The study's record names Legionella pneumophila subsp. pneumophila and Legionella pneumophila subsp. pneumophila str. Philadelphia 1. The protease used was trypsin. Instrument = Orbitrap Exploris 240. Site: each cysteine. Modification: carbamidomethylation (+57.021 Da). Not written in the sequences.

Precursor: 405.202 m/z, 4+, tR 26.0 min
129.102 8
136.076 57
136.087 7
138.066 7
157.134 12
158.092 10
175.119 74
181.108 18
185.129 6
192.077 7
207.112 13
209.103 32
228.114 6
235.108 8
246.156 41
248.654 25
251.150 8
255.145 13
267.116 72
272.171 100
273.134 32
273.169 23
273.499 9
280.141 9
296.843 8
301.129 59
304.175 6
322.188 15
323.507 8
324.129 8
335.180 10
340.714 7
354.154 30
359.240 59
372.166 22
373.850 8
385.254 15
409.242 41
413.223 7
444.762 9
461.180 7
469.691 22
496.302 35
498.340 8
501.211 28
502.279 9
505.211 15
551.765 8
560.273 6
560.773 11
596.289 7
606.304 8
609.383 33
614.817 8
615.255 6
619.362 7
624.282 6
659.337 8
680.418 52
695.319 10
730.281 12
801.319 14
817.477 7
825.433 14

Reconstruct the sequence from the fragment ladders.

With a charge of 4+, the precursor at m/z 405.202 amounts to 1616.779 Da as a neutral molecule.

Beginning at water plus a proton (19.018), read the y ions from the C-terminus:
y1 175.119: +156.101 = R
y2 246.156: +71.037 = A
y3 359.240: +113.084 = L/I
y4 496.302: +137.062 = H
y5 609.383: +113.081 = L/I
y6 680.418: +71.035 = A
y7 817.477: +137.059 = H
How far from the last y ion to MH+? 800.31 = a stretch of undetermined residues

The b series is read from the N-terminus and starts from a proton (1.007):
b2 301.129: +300.122 = possibly H + Y, or N + W
b3 372.166: +71.037 = A
b4 501.211: +129.045 = E
b5 615.255: +114.044 = N
b6 730.281: +115.026 = D
b7 801.319: +71.038 = A

So far the sequence reads (300.122 Da)AENDAHALHLAR, with masses in place of the unread parts. L = Leu or Ile.

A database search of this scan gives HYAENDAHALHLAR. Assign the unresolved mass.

300.122 Da is HY, whose residues add up to 300.122.
Its calculated mass is 1616.781 Da, and the precursor gives 1616.779.

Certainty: 99%
Peak assignments: y1 175.119 | y2 246.156 | y3 359.240 | y4 496.302 | y4++ 248.654 | y5 609.383 | y6 680.418 | y6++ 340.714 | y7 817.477 | y7++ 409.242 | y7+++ 273.169 | y8++ 444.762 | y8+++ 296.843 | y9++ 502.279 | y9+++ 335.180 | y12++ 659.337 | b2 301.129 | b3 372.166 | b4 501.211 | b5 615.255 | b6 730.281 | b7 801.319 | b8++ 469.691 | b9++ 505.211 | y1-NH3 158.092 | y11-H2O++ 614.817 | b3-H2O 354.154 | b8-NH3++ 461.180 | a2 273.134 | int(AL-CO) 157.134 | int(AH-CO) 181.108 | int(AL) 185.129 | int(YA-CO) 207.112 | int(AH) 209.103 | int(YA) 235.108 | int(LH) 251.150 | int(AHA) 280.141 | int(HAL) 322.188 | int(DAH) 324.129 | Imm-Y 136.076